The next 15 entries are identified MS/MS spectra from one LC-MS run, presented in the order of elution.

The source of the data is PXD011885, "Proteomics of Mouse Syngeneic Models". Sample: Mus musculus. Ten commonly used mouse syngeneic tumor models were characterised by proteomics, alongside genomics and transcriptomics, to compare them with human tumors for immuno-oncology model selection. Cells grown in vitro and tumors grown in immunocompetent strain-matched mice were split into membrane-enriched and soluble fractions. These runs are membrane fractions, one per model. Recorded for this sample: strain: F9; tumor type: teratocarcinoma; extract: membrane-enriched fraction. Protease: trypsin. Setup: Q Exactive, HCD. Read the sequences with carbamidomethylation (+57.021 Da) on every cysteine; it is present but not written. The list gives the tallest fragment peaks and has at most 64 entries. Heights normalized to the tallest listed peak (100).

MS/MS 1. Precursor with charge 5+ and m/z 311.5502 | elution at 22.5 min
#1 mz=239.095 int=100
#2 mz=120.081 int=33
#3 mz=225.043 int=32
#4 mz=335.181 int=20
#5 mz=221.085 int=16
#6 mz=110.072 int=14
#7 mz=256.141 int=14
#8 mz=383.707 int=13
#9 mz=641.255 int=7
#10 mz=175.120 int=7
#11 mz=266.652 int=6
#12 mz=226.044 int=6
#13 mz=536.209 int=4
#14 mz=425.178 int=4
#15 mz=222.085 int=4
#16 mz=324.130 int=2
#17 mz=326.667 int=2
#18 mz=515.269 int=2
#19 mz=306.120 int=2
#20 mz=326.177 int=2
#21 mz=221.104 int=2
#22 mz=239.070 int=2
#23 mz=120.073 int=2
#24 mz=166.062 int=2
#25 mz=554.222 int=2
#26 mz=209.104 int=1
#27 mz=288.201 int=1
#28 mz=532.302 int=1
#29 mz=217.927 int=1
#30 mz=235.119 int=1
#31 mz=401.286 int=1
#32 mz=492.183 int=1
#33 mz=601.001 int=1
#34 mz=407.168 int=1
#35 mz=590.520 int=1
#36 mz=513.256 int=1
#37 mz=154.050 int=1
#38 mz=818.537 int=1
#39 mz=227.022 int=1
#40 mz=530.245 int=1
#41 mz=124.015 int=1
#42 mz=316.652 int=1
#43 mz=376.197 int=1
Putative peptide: FSETHADPHNSRR, probability 0.90
PTMs: none | Chemical formula: C64H96N24O22 | Calculated monoisotopic mass: 1552.7131 Da | Intensity explained: 37%
Peak annotations:
F immonium: 120.08
y5++: 335.18
H immonium: 110.07
y6+++: 256.14
y6++: 383.71
y1+: 175.12
y4++: 266.65
int THAD: 425.18
int HAD: 324.13
y5-NH3++: 326.67
y4-NH3+: 515.27
y5-H2O++: 326.18

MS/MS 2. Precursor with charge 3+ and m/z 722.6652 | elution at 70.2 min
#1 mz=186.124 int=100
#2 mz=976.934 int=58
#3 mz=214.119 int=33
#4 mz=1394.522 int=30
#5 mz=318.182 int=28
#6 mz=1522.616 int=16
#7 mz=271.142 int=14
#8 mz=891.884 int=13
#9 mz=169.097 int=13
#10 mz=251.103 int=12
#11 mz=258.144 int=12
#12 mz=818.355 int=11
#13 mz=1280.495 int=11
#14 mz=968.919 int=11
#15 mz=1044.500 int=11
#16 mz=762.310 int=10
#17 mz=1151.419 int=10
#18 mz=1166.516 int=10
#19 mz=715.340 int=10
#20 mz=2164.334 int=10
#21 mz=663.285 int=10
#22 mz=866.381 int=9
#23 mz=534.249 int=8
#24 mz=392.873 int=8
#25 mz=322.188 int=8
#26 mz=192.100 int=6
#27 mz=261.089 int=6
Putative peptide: NVGIFLKNEDDEEEEEEK, probability 0.99
PTMs: none | Chemical formula: C91H140N22O39 | Calculated monoisotopic mass: 2164.9648 Da | Intensity explained: 72%
Peak annotations:
a2+: 186.12
y16++: 976.93
b2+: 214.12
y11+: 1394.52
int GIF: 318.18
y12+: 1522.62
b3+: 271.14
y14++: 891.88
y2-H2O+: 258.14
y13++: 818.36
y9+: 1151.42
y5+: 663.29
y4+: 534.25

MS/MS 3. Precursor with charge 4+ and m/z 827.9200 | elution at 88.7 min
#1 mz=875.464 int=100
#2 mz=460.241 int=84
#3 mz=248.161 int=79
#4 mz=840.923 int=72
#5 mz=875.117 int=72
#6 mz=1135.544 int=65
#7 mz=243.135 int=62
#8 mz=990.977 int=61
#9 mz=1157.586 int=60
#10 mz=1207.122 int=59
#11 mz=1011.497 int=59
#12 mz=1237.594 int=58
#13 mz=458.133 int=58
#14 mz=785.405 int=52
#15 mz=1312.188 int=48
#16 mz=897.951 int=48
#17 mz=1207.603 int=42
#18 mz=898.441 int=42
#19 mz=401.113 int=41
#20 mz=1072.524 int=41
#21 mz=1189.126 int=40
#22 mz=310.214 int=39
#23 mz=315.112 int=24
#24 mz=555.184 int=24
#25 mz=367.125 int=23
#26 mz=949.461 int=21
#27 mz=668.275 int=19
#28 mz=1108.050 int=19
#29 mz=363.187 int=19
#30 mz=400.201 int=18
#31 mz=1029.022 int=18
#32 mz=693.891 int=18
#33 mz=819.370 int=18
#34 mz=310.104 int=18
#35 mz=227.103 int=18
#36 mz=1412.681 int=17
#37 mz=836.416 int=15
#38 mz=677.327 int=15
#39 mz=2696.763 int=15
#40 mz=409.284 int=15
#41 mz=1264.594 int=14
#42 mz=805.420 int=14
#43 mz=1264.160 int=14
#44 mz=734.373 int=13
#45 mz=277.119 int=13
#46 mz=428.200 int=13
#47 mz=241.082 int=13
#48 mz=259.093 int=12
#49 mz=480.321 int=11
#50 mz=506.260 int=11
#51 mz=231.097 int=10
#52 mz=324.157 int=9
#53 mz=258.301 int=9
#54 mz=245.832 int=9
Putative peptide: EECGPLPIVVASPHGALSKEPEPEPEVPDTK, probability 0.90
PTMs: only the fixed ones | Chemical formula: C145H230N36O50S | Calculated monoisotopic mass: 3307.6282 Da | Intensity explained: 55% | Protein's organism: Mus musculus
Peak annotations:
y4+: 460.24
y2+: 248.16
y25+++: 875.12
y22++: 1157.59
y23++: 1207.12
y9+: 1011.50
y11+: 1237.59
b4-H2O+: 458.13
y7+: 785.41
y25++: 1312.19
b3-H2O+: 401.11
y20++: 1072.52
int PIV: 310.21
int CGP: 315.11
b5-H2O+: 555.18
b6-H2O+: 668.28
y21++: 1108.05
y3+: 363.19
y19++: 1029.02
int EP: 227.10
int PIVV: 409.28
int CGPL: 428.20
b2-H2O+: 241.08
b2+: 259.09
int PIVVA: 480.32
y9++: 506.26
a2+: 231.10
int PEP: 324.16

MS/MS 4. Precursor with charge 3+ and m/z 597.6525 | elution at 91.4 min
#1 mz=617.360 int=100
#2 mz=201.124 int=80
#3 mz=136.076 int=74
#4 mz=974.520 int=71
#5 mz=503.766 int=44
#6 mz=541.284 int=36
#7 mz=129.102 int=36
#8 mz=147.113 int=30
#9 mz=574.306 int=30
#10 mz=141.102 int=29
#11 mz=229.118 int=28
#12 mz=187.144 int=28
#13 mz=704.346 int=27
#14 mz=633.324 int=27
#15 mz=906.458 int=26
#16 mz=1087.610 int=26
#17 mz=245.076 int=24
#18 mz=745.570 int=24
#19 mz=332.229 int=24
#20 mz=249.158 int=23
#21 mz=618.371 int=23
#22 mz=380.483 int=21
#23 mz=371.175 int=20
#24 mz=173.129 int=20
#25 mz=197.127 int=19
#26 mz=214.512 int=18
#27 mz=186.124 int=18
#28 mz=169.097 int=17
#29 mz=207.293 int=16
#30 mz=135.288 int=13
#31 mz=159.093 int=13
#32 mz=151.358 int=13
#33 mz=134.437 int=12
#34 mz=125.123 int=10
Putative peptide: APCIVYIDEIDAVGKK, probability 0.90
PTMs: only the fixed ones | Chemical formula: C80H131N19O25S | Calculated monoisotopic mass: 1789.9284 Da | Intensity explained: 63% | Protein's organism: Mus musculus
Peak annotations:
y6+: 617.36
int ID-CO: 201.12
Y immonium: 136.08
y9+: 974.52
b5+: 541.28
y1-H2O+: 129.10
y1+: 147.11
a2+: 141.10
int ID: 229.12
b6+: 704.35
y10+: 1087.61
int DE: 245.08
y3+: 332.23
int PCI: 371.18
int GK: 186.12
b2+: 169.10

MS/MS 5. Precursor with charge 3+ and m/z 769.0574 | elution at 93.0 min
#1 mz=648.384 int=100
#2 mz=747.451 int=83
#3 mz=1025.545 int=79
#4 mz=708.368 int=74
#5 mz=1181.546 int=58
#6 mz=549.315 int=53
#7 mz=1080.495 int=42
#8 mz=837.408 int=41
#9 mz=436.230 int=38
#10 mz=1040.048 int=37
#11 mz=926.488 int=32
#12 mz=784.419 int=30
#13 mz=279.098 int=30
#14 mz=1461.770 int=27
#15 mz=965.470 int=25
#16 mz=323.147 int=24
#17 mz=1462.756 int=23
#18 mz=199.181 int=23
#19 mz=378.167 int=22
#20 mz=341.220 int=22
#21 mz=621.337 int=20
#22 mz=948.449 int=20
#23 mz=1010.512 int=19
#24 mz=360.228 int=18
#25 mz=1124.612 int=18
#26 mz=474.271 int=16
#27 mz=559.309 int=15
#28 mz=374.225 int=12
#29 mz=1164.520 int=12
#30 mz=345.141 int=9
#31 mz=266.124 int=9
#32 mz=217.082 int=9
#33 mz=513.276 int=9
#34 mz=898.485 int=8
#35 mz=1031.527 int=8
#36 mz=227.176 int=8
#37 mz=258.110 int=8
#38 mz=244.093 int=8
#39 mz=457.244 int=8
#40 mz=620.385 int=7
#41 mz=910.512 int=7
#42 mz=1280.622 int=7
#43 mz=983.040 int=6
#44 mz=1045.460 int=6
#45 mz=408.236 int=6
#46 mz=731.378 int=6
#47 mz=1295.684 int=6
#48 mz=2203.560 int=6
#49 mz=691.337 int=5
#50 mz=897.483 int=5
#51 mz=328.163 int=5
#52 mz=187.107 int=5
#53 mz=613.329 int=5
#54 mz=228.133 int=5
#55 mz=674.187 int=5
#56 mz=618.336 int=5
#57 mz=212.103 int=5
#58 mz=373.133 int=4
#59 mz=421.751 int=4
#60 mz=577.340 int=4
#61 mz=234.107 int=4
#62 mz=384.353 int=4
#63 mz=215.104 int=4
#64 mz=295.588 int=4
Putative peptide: GAHGIIVVYDVTDQESFNNVK, probability 0.99
PTMs: none | Chemical formula: C102H157N27O34 | Calculated monoisotopic mass: 2304.1386 Da | Intensity explained: 76% | Protein's organism: Mus musculus
Peak annotations:
b7+: 648.38
b8+: 747.45
b10+: 1025.55
y6+: 708.37
y10+: 1181.55
b6+: 549.32
y9+: 1080.50
y7+: 837.41
b5+: 436.23
int YD: 279.10
y8+: 965.47
b4+: 323.15
int II-CO: 199.18
int VYD: 378.17
y5+: 621.34
y8-NH3+: 948.45
y3+: 360.23
b11+: 1124.61
y4+: 474.27
b8++: 374.23
y10-NH3+: 1164.52
int TDQ: 345.14
b3+: 266.12
int TD: 217.08
b10++: 513.28
int II: 227.18
int QE: 258.11
int DQ: 244.09
y4-NH3+: 457.24
a7+: 620.39
b9+: 910.51
y11+: 1280.62
a5+: 408.24
y6-NH3+: 691.34
int NNV: 328.16
int DV-CO: 187.11
b12++: 613.33
int DQE: 373.13
int DV: 215.10

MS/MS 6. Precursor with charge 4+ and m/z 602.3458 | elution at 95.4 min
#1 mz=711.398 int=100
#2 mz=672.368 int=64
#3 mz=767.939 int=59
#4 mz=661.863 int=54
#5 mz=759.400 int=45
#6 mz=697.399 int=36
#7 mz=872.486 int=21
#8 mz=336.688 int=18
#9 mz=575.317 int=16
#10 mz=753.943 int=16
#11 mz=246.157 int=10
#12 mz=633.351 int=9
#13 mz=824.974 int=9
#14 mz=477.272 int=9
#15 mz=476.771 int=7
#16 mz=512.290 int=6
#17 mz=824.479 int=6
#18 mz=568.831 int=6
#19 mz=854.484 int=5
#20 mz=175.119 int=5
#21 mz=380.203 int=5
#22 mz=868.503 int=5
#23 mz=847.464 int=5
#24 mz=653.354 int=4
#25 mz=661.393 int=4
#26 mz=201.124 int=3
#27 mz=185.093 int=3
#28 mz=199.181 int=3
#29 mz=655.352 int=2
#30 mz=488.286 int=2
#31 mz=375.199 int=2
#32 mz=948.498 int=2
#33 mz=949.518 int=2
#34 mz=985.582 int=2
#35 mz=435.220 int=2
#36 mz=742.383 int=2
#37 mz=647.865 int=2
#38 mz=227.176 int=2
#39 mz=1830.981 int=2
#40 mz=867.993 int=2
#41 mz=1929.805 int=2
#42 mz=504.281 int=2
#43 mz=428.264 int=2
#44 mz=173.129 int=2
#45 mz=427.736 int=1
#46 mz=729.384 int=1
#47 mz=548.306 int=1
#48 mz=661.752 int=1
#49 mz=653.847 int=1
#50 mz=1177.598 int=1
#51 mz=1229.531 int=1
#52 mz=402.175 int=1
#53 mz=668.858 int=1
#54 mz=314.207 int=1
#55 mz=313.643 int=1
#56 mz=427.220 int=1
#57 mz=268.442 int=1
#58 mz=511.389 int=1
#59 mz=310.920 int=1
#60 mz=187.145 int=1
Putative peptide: RLVSRPQDALEGVILSPSLEAR, probability 0.99
PTMs: none | Chemical formula: C104H180N32O33 | Calculated monoisotopic mass: 2405.3391 Da | Intensity explained: 80% | Protein's organism: Mus musculus
Peak annotations:
b13++: 711.40
y6+: 672.37
b14++: 767.94
b12++: 661.86
y7+: 759.40
y8+: 872.49
y6++: 336.69
y5+: 575.32
y2+: 246.16
b11++: 633.35
b15++ iso1: 824.97
b8++: 476.77
b9++: 512.29
b15++: 824.48
b10++: 568.83
y1+: 175.12
y7++: 380.20
b12-NH3++: 653.35
int LS: 201.12
int SP: 185.09
int IL-CO: 199.18
y4+: 488.29
y3+: 375.20
int IL: 227.18
b16++: 867.99
int LS-CO: 173.13
y8-H2O++: 427.74
int ILS: 314.21
int PSLE: 427.22

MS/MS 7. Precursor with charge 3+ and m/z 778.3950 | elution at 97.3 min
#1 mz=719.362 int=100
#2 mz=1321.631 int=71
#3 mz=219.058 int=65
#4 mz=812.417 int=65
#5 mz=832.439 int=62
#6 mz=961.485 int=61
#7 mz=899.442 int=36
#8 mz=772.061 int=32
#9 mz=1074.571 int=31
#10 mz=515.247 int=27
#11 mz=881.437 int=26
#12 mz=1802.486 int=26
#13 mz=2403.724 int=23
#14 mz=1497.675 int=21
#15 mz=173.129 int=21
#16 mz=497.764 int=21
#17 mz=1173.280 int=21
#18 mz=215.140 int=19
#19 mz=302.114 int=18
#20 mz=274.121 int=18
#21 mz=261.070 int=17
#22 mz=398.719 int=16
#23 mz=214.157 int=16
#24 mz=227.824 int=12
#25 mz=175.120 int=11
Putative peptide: DAEKAPTVSISCLELSENLEK, probability 0.90
PTMs: only the fixed ones | Chemical formula: C98H165N25O38S | Calculated monoisotopic mass: 2332.1468 Da | Intensity explained: 62% | Protein's organism: Mus musculus
Peak annotations:
y6+: 719.36
y11+: 1321.63
b8+: 812.42
y7+: 832.44
y8+: 961.49
b9+: 899.44
y9+: 1074.57
b5+: 515.25
b9-H2O+: 881.44
b10-H2O++: 497.76
int CL: 274.12

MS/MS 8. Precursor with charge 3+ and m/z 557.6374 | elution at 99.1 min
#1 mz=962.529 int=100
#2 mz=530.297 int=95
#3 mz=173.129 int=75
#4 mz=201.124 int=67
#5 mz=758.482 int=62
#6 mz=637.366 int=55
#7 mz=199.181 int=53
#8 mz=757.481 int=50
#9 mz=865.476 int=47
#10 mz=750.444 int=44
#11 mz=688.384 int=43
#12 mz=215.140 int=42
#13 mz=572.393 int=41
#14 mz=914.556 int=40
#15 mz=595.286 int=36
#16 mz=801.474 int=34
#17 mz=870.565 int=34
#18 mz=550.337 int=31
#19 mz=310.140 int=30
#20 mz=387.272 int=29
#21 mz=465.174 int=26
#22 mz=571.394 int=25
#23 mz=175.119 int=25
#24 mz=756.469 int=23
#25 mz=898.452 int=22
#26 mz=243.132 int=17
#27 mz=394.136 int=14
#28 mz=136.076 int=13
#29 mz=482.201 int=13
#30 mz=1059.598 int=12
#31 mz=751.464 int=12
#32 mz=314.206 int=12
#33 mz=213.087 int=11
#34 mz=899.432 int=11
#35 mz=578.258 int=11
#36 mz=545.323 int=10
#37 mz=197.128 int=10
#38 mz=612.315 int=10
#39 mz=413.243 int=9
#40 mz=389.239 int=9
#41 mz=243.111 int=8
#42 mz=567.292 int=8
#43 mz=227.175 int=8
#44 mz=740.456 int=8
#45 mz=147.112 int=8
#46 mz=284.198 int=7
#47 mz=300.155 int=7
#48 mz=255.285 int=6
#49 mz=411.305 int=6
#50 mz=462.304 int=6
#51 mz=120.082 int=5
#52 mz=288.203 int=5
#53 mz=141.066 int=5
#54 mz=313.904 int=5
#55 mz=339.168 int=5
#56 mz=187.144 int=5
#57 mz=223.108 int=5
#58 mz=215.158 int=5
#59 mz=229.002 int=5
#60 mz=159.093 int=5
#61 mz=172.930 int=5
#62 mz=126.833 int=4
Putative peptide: AANNGALPPDLSYIVR, probability 0.99
PTMs: none | Chemical formula: C74H119N21O23 | Calculated monoisotopic mass: 1669.8788 Da | Intensity explained: 38% | Protein's organism: Mus musculus
Peak annotations:
y8+: 962.53
y9++: 530.30
y5+: 637.37
y7+: 865.48
y6+: 750.44
b7-NH3+: 595.29
y4+: 550.34
int PPD: 310.14
y3+: 387.27
y1+: 175.12
Y immonium: 136.08
b6-NH3+: 482.20
y9+: 1059.60
b7+: 612.32
int NGA: 243.11

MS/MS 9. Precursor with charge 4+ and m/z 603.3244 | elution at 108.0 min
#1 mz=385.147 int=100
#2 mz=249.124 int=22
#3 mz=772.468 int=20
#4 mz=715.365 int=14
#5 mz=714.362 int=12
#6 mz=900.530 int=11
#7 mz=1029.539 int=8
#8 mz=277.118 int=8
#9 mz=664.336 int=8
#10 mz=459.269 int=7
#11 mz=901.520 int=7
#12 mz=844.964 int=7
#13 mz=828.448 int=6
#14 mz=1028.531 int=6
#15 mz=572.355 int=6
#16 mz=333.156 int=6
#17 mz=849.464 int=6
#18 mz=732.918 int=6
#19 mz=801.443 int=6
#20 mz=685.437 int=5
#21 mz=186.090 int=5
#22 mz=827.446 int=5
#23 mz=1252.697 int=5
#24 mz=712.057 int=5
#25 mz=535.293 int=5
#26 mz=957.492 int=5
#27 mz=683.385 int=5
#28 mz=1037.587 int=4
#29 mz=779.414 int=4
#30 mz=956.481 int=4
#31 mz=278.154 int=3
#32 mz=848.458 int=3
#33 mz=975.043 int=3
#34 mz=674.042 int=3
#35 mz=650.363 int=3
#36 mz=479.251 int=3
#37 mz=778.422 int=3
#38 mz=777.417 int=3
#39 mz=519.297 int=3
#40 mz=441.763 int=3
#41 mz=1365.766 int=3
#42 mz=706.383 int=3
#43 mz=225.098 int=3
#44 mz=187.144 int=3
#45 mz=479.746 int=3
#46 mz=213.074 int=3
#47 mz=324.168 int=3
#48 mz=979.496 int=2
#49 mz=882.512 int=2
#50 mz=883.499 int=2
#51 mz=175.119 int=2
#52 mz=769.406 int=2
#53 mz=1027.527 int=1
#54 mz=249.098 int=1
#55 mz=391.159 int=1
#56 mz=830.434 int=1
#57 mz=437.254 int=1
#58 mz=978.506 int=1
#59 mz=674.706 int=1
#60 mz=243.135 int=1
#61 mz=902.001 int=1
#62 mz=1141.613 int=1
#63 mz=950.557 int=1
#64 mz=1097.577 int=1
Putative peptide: FENAFLSHVISQHQSLLGNIR, probability 0.99
PTMs: none | Chemical formula: C108H168N32O31 | Calculated monoisotopic mass: 2409.2553 Da | Intensity explained: 37% | Protein's organism: Mus musculus
Peak annotations:
a2+: 249.12
y7+: 772.47
y8+: 900.53
b2+: 277.12
y4+: 459.27
y15++: 844.96
y5+: 572.36
int NAF: 333.16
y13++: 732.92
y14++: 801.44
y6+: 685.44
y19+++: 712.06
y12++: 683.39
y9+: 1037.59
y17++: 975.04
y18+++: 674.04
y17+++: 650.36
y9++: 519.30
y8-H2O++: 441.76
y12+: 1365.77
int SHV: 324.17
y8-H2O+: 882.51
y8-NH3+: 883.50
y1+: 175.12
b3+: 391.16
int LSHV: 437.25
Likely also present: TIRPMDIEAIEASVMK, 3+, precursor 601.99. Ions: y2+ 278.15, y5+ 535.29, y6+ 664.34, b6+ 714.36, y7+ 777.42, b7+ 827.45, y8+ 848.46, b9+ 1027.53

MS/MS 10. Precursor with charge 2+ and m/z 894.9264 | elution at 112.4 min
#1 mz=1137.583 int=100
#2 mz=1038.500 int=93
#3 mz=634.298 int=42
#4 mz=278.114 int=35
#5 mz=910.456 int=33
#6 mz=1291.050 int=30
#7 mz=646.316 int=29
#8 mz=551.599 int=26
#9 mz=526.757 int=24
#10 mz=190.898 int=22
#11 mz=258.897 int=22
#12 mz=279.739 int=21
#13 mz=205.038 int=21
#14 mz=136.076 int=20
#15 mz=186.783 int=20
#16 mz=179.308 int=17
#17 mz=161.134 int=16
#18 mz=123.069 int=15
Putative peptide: YNCTIVQYIGELCR, probability 0.90
PTMs: only the fixed ones | Chemical formula: C77H121N21O24S2 | Calculated monoisotopic mass: 1787.8335 Da | Intensity explained: 55% | Protein's organism: Mus musculus
Peak annotations:
y9+: 1137.58
y8+: 1038.50
y5+: 634.30
b2+: 278.11
y7+: 910.46
Y immonium: 136.08

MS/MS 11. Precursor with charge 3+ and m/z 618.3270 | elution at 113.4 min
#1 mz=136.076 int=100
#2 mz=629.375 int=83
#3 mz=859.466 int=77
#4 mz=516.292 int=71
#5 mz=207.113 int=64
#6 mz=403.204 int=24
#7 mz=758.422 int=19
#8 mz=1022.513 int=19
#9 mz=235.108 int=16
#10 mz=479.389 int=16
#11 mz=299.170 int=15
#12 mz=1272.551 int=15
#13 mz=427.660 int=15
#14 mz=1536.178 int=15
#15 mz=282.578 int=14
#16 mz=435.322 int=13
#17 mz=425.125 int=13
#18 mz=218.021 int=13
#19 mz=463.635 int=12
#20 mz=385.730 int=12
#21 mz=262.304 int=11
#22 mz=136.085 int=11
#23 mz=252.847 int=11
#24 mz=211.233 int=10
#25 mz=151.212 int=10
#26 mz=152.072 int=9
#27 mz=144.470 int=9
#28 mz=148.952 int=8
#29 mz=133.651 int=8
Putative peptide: AYAQALNVYTELLNNR, probability 0.90
PTMs: none | Chemical formula: C82H129N23O26 | Calculated monoisotopic mass: 1851.9479 Da | Intensity explained: 68% | Protein's organism: Mus musculus
Peak annotations:
Y immonium: 136.08
y5+: 629.38
y7+: 859.47
y4+: 516.29
a2+: 207.11
y3+: 403.20
y6+: 758.42
y8+: 1022.51
b2+: 235.11
int ALN: 299.17

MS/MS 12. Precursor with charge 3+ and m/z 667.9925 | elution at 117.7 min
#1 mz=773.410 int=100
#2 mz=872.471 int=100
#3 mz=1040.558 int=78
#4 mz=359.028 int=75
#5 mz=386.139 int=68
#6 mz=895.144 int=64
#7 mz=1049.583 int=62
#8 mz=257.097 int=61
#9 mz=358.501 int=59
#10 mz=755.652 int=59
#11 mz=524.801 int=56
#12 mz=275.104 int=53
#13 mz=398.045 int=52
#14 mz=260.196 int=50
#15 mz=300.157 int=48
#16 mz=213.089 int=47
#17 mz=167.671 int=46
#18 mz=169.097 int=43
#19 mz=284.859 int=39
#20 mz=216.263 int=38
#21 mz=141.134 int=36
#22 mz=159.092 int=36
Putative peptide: [Acetyl]-MTEWEAATPAVAETPDIK, probability 0.90
PTMs: acetylation on the N-terminus | Chemical formula: C88H136N20O31S | Calculated monoisotopic mass: 2000.9401 Da | Intensity explained: 50% | Protein's organism: Mus musculus
Peak annotations:
y7+: 773.41
y8+: 872.47
y10+: 1040.56
b3-H2O+: 386.14
b2-H2O+: 257.10
b2+: 275.10
y2+: 260.20
int VAE: 300.16
int PA: 169.10
W immonium: 159.09

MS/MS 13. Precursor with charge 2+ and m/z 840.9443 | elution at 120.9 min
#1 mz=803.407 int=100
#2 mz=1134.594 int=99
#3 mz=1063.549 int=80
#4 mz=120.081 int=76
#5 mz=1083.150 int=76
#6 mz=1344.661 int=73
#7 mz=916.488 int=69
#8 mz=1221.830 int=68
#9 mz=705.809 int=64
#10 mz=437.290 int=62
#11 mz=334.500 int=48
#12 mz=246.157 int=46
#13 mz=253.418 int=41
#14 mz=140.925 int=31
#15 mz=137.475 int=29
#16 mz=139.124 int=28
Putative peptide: SAFLQAFLGNSLGEAR, probability 0.90
PTMs: none | Chemical formula: C75H117N21O23 | Calculated monoisotopic mass: 1679.8631 Da | Intensity explained: 48%
Peak annotations:
y8+: 803.41
y11+: 1134.59
y10+: 1063.55
F immonium: 120.08
y9+: 916.49
y2+: 246.16

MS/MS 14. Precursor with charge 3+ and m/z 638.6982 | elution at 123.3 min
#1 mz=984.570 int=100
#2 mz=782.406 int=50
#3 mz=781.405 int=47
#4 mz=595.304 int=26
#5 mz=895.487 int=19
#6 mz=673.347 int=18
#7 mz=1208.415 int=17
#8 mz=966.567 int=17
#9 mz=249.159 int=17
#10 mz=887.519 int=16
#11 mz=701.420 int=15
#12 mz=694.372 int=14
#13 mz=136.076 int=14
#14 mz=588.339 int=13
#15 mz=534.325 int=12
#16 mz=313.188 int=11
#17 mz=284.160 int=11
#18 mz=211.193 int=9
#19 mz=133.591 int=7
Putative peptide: LYQGINQLPSVIQALEK, probability 0.90
PTMs: none | Chemical formula: C87H144N22O26 | Calculated monoisotopic mass: 1913.0622 Da | Intensity explained: 49% | Protein's organism: Mus musculus
Peak annotations:
y9+: 984.57
y9-H2O+: 966.57
a2+: 249.16
y8+: 887.52
y6+: 701.42
Y immonium: 136.08
y5+: 588.34
int IQA: 313.19
int PSV: 284.16

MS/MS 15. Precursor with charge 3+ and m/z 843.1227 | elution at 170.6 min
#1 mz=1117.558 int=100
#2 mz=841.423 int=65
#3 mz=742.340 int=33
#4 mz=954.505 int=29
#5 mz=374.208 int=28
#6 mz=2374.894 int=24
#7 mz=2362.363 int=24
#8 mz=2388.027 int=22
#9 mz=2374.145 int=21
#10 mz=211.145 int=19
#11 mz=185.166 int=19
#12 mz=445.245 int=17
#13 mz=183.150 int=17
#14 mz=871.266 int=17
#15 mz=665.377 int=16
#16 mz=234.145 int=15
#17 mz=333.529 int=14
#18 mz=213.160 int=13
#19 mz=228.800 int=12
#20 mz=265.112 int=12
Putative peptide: LVPLYAVVSEEPIYIVTEFMSK, probability 0.90
PTMs: none | Chemical formula: C120H187N23O34S | Calculated monoisotopic mass: 2526.3332 Da | Intensity explained: 69% | Protein's organism: Mus musculus
Peak annotations:
y9+: 1117.56
y7+: 841.42
y6+: 742.34
y8+: 954.51
int PLY: 374.21
int PL: 211.15
a2+: 185.17
int PLYA: 445.25
int PL-CO: 183.15
y2+: 234.15
b2+: 213.16